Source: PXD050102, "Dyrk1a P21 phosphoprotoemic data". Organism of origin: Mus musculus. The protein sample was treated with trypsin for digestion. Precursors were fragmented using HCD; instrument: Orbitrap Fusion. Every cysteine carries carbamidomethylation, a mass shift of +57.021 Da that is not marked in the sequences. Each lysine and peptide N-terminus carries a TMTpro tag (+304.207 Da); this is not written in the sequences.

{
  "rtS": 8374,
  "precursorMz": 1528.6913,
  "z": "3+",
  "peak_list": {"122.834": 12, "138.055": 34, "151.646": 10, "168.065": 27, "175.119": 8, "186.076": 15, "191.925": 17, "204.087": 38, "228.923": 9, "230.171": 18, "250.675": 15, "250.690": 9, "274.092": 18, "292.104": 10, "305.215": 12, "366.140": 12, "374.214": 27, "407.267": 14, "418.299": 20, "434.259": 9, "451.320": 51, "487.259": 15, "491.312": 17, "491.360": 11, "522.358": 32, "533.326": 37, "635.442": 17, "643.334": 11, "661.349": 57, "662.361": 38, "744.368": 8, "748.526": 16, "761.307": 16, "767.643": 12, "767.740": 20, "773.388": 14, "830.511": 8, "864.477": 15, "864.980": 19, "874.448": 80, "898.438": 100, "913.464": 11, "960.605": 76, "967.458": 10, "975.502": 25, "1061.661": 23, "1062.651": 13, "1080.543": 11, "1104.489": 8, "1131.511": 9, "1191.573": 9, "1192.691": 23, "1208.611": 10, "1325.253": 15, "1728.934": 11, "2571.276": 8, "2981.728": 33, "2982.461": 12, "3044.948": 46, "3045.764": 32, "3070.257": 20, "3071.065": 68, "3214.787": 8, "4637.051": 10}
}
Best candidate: IDEPNT[Phospho]PYHNMIGDDEDAYSDSEGNEVMTPDILAK - 70%; alternatively IDEPNTPY[Phospho]HNMIGDDEDAYSDSEGNEVMTPDILAK - 10%
The doubt is over which residue is modified.
Measured neutral mass: 4583.052 Da
Peak assignments, assuming the first: 960.61 y6, 451.32 y1, 533.33 b2, 522.36 y2, 1061.66 y7, 1192.69 y8, 418.30 b1, 635.44 y3, 748.53 y4, 305.22 cleaved tag